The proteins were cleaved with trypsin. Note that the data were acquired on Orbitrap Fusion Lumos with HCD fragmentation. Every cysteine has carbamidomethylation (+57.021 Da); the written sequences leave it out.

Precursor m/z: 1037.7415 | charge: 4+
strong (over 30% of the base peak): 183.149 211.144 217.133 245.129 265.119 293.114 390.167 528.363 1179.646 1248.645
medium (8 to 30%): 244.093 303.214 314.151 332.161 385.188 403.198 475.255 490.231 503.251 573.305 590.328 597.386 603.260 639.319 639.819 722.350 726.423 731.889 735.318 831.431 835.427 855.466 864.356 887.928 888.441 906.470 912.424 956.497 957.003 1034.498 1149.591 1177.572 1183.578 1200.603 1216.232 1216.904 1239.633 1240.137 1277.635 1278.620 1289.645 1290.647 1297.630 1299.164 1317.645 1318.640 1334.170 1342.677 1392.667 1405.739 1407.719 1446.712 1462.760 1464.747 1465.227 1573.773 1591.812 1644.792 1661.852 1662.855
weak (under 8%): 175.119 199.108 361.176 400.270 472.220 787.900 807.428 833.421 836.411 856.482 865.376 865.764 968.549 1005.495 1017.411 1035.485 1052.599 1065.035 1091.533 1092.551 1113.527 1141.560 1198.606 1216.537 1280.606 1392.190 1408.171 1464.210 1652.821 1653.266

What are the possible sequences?
YEPIPFSASMNESTPTGITDHIAQGPEPNLEES(+79.97)PKRK [confident, 99%]

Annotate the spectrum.
a(2) (265.119), b(2) (293.114), y(2) (303.214), internal PFS-H2O (314.151), internal PFS (332.161), b(3) (390.167), internal PFSA (403.198), a(4) (475.255), internal PFSAS (490.231), b(4) (503.251), y(4) (528.363), y(10)-H3PO4++ (590.328), y(5)-H3PO4 (597.386), y(10)++ (639.319), y(10)++ isotope (639.819), y(6)-H3PO4 (726.423), y(13)-H3PO4++ (731.889), y(15)-H3PO4++ (831.431), y(7)-H3PO4 (855.466), y(17)-H3PO4++ (956.497), y(17)-H3PO4++ isotope (957.003), y(8)-H3PO4 (968.549), y(17)++ (1005.495), y(19)++ (1113.527), y(21)-H3PO4++ (1149.591), y(10)-H3PO4 (1179.646), y(23)-H3PO4++ (1248.645), y(10) (1277.635), y(23)++ (1297.630), y(24)-H3PO4++ (1299.164), y(25)-H3PO4++ (1342.677), y(12)-H3PO4 (1405.739), y(13)-H3PO4 (1462.760), y(27)-H3PO4++ (1464.210), y(15)-H3PO4 (1661.852), y(15)-H3PO4 isotope (1662.855)

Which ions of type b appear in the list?
b2, b3 and b4.

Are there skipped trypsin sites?
Uncut after K35 and R36; total 2.

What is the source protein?
OCIA domain-containing protein 1 (Ociad1, Q9CRD0), residues 161 to 197.